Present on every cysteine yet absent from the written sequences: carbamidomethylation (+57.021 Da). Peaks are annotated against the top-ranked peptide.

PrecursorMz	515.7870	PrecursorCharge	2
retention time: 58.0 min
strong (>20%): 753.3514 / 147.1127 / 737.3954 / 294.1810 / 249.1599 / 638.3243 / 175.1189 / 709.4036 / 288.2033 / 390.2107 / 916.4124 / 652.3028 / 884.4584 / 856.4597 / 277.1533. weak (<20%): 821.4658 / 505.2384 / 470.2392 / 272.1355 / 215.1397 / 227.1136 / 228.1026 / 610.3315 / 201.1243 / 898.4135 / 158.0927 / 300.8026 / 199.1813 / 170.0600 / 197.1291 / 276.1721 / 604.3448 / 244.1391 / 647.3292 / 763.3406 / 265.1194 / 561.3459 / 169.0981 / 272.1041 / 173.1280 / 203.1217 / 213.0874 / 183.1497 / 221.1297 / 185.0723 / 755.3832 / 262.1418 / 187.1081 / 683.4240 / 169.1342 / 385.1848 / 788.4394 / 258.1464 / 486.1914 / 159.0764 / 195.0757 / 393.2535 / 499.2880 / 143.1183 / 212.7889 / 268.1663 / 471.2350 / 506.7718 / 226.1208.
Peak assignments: y1 (147.1127), b2-NH3 (227.1136), b2 (244.1391), int. PAV (268.1663), y2-H2O (276.1721), y2-NH3 (277.1533), y2 (294.1810), y3 (393.2535), b4 (470.2392), y5 (561.3459), a6 (610.3315), b6 (638.3243), a7 (709.4036), b7 (737.3954), b8 (884.4584)
Hits:
- SRPEPAVFK: 98%
Modifications: none
Molecular formula: C47H75N13O13
Theoretical neutral mass: 1029.5607 Da
Share of listed intensity explained: 40%
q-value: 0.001
Species: Rattus norvegicus
Neutral mass: 1029.559 Da
Cleavage: one end was not made by the enzyme
Order not shown by the fragments: S1-R2, P3-E4, P5-A6

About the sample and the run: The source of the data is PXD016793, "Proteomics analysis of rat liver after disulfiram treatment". The specimen is from Rattus norvegicus. Conditions of this sample: strain: Sprague-Dawley; material: liver; treatment: disulfiram; dose: 100 mg/kg body weight; medium: standard diet; time: 12 weeks. Digestion enzyme: trypsin. Mass spectrometer: Q Exactive. Fragmentation method: HCD.